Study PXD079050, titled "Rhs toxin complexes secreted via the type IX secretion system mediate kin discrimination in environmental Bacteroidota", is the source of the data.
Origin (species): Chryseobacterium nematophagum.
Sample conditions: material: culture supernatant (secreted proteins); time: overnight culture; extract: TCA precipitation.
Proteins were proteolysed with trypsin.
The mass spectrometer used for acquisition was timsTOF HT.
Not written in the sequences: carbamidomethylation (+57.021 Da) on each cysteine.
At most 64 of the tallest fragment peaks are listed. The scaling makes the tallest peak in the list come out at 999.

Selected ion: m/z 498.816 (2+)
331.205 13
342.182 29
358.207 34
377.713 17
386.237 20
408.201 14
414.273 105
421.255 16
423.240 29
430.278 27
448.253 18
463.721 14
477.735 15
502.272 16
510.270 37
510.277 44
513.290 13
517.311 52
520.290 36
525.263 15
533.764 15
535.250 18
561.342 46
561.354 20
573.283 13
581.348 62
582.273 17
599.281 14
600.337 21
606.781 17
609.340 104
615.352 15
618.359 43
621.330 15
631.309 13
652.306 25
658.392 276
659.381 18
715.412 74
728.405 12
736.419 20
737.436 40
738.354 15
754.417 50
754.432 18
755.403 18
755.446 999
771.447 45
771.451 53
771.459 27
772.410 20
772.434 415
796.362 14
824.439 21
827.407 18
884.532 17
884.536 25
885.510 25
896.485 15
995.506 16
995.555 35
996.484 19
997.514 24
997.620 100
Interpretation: LKPPFPAVK, strong
Theoretical neutral mass: 995.6168 Da
Share of listed intensity explained: 46%
Backbone bonds with an ion: 4 of 8
Protein's organism: Chryseobacterium nematophagum
Fragment assignments: int(PPF) = 342.182 | y(4) = 414.273 | int(PPFPA) = 510.270 | y(5) = 561.342 | int(PPFPAV) = 609.340 | y(6) = 658.392 | y(7) = 755.446